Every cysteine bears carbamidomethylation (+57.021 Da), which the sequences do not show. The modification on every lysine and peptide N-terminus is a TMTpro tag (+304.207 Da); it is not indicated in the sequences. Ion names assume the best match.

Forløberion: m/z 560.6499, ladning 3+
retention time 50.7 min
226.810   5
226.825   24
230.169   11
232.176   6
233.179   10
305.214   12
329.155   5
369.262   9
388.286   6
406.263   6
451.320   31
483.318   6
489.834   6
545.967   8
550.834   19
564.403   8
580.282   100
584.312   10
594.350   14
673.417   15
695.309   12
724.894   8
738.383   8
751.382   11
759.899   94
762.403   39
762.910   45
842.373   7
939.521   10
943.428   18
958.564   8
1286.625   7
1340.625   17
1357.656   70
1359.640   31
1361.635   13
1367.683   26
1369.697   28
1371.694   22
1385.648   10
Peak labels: 580.282 (y_5) | 695.309 (y_6 +D) | 842.373 (y_7 +F) | 943.428 (y_8 +T) | 369.262 (b_1^2+ +K) | 550.834 (b_4^2+ +TFD) | 594.350 (b_5^2+ +S) | 329.155 (y_3-NH3) | 305.214 (intact tag)
Putative peptide: KTFDSFNGR
Est. probability: 0.99
Formula: C63[13C]14H120N16[15N]4O21
Calculated mass: 1678.9288 Da
Mass error: -0.6 ppm
Intensity explained: 25%
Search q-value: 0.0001
Taxon: Bdellovibrio bacteriovorus
Observed mass: 1678.928 Da
Stretches of unproven order: F6-R9

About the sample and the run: The origin of the sample is Bdellovibrio bacteriovorus HD100. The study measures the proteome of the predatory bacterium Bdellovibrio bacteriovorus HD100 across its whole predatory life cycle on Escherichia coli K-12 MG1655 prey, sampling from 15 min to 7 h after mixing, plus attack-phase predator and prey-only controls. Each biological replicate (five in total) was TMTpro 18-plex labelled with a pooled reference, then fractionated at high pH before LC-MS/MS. The sample: strain: HD100 and K-12 MG1655; material: cell pellet; genotype: wild type; medium: Ca/HEPES buffer. Enzyme: trypsin. The spectra were recorded on Orbitrap Fusion Lumos.